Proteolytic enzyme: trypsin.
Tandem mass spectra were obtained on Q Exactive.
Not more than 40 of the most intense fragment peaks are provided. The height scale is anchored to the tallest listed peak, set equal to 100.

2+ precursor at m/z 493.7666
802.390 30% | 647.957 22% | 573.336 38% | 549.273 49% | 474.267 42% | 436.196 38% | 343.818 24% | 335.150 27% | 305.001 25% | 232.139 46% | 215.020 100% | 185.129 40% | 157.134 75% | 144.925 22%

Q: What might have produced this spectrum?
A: LANDVLEGR (0.99)

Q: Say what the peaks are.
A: [(157.134, "a2"), (185.129, "b2"), (232.139, "y2"), (474.267, "y4"), (573.336, "y5")]

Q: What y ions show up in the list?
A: y2, y4 and y5.

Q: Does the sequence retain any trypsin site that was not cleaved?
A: Zero.

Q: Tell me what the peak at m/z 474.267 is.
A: mz=474.267; ion=y4; description=the last 4 residues (LEGR), charge 1+